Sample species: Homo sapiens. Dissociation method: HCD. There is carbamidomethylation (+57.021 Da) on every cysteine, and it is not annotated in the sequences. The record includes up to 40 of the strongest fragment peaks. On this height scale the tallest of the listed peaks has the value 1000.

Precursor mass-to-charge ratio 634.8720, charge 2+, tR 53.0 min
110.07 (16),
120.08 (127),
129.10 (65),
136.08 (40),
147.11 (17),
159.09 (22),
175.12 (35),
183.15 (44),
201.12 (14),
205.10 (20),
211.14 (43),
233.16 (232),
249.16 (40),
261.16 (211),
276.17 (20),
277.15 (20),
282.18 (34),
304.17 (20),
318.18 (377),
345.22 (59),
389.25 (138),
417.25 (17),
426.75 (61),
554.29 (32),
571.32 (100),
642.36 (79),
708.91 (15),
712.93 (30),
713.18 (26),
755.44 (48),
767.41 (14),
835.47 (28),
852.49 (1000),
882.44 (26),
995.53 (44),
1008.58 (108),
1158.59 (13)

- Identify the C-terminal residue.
  Arginine (R)

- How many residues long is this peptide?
  Peptide length = 12 residues.

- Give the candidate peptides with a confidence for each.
  LFGVPLAPEGIR
ID confidence: 0.99

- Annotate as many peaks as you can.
  120.08: Imm-F, 175.12: y1+, 183.15: int(PL-CO), 205.10: int(FG), 211.14: int(PL), 233.16: a2+, 261.16: b2+, 282.18: int(PLA), 304.17: int(FGV), 318.18: b3+, 345.22: y3+, 389.25: a4+, 417.25: b4+, 426.75: y8++, 554.29: y5-NH3+, 571.32: y5+, 642.36: y6+, 755.44: y7+, 835.47: y8-NH3+, 852.49: y8+, 1008.58: y10+

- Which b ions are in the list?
  b2, b3 and b4.